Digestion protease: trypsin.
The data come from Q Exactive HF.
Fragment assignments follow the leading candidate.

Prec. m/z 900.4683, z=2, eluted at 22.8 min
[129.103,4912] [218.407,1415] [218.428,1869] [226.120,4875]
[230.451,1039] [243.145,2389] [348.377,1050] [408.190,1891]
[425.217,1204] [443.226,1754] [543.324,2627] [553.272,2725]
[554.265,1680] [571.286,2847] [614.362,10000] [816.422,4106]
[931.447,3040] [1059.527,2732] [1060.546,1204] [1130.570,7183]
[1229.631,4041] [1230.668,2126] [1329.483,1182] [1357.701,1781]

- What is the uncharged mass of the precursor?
  M = (m/z − 1.00728) × 2 = 1798.922 Da.

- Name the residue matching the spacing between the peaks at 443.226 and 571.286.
  The residue mass of glutamine (Q) is 128.059, which matches the gap of 128.060.

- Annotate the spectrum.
  614.362 -> y6, 1130.570 -> y11, 816.422 -> y8, 1229.631 -> y12, 931.447 -> y9, 571.286 -> b5, 1059.527 -> y10, 553.272 -> b5-H2O, 543.324 -> y5, 243.145 -> int. NK, 1357.701 -> y13, 443.226 -> b4, 554.265 -> b5-NH3, 425.217 -> b4-H2O

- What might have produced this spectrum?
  {"EANKQVAKDSDAPIGTR": "high"}

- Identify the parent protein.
  Glucose repressible protein Grg1, putative (AFUA_5G14210, Q4WW28, Aspergillus fumigatus), residues 25 to 41.

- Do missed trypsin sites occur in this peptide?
  Yes: after K4 and K8 (2 in all).